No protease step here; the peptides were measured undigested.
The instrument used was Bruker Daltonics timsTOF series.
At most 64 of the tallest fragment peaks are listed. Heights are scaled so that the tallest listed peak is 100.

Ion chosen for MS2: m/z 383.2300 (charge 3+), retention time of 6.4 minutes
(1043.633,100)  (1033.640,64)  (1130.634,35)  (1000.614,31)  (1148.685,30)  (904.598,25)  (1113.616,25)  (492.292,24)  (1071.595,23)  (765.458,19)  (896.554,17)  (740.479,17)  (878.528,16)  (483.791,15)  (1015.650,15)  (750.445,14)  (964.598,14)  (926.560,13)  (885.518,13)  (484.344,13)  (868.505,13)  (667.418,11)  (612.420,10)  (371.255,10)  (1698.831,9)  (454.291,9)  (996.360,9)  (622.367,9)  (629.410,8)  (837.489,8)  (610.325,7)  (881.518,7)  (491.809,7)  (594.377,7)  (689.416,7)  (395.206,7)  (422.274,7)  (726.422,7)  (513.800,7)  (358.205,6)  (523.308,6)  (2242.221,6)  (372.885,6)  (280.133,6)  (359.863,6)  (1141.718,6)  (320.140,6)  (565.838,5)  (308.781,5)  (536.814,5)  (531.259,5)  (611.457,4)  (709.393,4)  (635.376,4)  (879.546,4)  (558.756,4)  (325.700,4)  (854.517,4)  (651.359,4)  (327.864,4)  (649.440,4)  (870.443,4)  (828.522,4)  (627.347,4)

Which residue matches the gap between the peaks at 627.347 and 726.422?
gap=99.075; residue=valine (V); residue mass=99.068

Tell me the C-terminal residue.
Residue: phenylalanine (F).

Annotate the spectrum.
422.274 y3, 649.440 y5, 904.598 y7, 1033.640 y8, 627.347 b5, 726.422 b6, 854.517 b7, 491.809 b8²⁺, 1015.650 y8-H2O, 610.325 b5-NH3, 709.393 b6-NH3, 837.489 b7-NH3, 964.598 b8-H2O

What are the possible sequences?
NEVRKVKKF
Match confidence: 90%

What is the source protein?
Inosine-5'-monophosphate dehydrogenase 1 (IMPDH1, P20839), residues 102 to 110.